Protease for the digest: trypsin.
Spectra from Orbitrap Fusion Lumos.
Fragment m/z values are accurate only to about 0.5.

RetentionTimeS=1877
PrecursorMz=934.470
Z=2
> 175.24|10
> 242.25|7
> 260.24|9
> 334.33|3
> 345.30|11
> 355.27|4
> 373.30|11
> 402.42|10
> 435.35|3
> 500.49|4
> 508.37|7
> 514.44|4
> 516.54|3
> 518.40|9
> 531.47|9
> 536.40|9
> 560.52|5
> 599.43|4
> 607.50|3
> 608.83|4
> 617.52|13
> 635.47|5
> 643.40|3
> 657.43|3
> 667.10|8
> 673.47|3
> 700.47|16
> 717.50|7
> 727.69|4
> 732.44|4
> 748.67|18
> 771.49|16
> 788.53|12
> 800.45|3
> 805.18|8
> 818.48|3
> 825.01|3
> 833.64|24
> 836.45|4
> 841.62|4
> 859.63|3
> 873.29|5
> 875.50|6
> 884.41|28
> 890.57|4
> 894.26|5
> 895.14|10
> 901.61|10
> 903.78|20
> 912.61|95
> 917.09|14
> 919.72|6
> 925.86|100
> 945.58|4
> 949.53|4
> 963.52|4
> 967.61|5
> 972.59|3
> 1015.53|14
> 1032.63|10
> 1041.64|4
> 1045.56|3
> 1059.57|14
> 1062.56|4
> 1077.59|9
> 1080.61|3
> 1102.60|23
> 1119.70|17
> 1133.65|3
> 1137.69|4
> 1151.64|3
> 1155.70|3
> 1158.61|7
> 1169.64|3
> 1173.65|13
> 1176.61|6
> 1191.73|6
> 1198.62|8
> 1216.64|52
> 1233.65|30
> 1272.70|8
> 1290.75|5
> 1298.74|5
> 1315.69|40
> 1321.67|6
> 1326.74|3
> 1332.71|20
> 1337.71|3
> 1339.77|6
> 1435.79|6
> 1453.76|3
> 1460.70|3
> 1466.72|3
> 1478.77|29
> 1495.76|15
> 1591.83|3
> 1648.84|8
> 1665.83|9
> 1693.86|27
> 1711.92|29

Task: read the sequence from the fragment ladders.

The 2+ precursor at m/z 934.470 corresponds to a neutral mass of 1866.925 Da.

y ions: C-terminus first, starting mass water plus a proton (19.018):
y ion 402.42: +383.40 = unidentified residues
y ion 531.47: +129.05 = E
y ion 717.50: +186.03 = a gap that could be W, or A + D, or E + G, or S + V
y ion 788.53: +71.03 = A
y ion 901.61: +113.08 = L/I
y ion 1032.63: +131.02 = M
y ion 1119.70: +87.07 = S
y ion 1233.65: +113.95 = N
y ion 1332.71: +99.06 = V
y ion 1495.76: +163.05 = Y
y ion 1665.83: +170.07 = a gap that could be A + V, or G + L/I
Between the last y ion and the whole peptide (MH+): 202.10 = a gap that could be A + M, or D + S, or T + T

With a proton (1.007) as the starting point, the b ladder from the N-terminus reads:
b ion 260.24: +259.23 = a gap that could be C(+57.02) + V, or K/Q + M
b ion 373.30: +113.06 = L/I
b ion 536.40: +163.10 = Y
b ion 635.47: +99.07 = V
b ion 836.45: +200.98 = a gap that could be N + S
b ion 967.61: +131.16 = M
b ion 1080.61: +113.00 = L/I
b ion 1151.64: +71.03 = A
b ion 1337.71: +186.07 = a gap that could be W, or A + D, or E + G, or S + V
b ion 1466.72: +129.01 = E
b ion 1693.86: +227.14 = a gap that could be A + R, or K/Q + V, or L/I + N
Last b ion to whole peptide (MH+, less water): 156.06 = R

The complement of y 1665.83 lies 57.13 from b 260.24: G

These steps get as far as <202.10>GLYVNSMLA<186.07>E<227.14>R, leaving the gaps open. L stands for leucine or isoleucine, which have the same mass.

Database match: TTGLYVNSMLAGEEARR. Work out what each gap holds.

The gap of 202.10 is TT, calculated 202.095.
The gap of 186.07 is GE, calculated 186.064.
The gap of 227.14 is AR, calculated 227.138.
Its calculated mass is 1866.926 Da, and the precursor gives 1866.925.

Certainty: 99%
Fragment annotation: 175.24 = y1 or a2 | 242.25 = b3-H2O | 260.24 = b3 | 345.30 = a4 | 355.27 = b4-H2O | 373.30 = b4 | 402.42 = y3 | 518.40 = b5-H2O | 531.47 = y4 | 536.40 = b5 | 560.52 = y10²⁺ | 607.50 = a6 | 617.52 = y11²⁺ or b6-H2O | 635.47 = b6 | 643.40 = y5-NH3 | 667.10 = y12²⁺ | 700.47 = y6-NH3 | 717.50 = y6 | 732.44 = b7-NH3 | 748.67 = y13²⁺ | 771.49 = y7-NH3 | 788.53 = y7 | 818.48 = b8-H2O | 833.64 = y15²⁺ | 836.45 = b8 | 884.41 = y8-NH3 or y16²⁺ | 901.61 = y8 | 925.86 = prec-H2O²⁺ | 949.53 = b9-H2O | 967.61 = b9 | 1015.53 = y9-NH3 | 1032.63 = y9 | 1062.56 = b10-H2O | 1080.61 = b10 | 1102.60 = y10-NH3 | 1119.70 = y10 | 1133.65 = b11-H2O | 1151.64 = b11 | 1191.73 = b12-NH3 | 1216.64 = y11-NH3 | 1233.65 = y11 | 1315.69 = y12-NH3 | 1332.71 = y12 | 1337.71 = b13 | 1466.72 = b14 | 1478.77 = y13-NH3 | 1495.76 = y13 | 1591.83 = y14-NH3 | 1648.84 = y15-NH3 | 1665.83 = y15 | 1693.86 = b16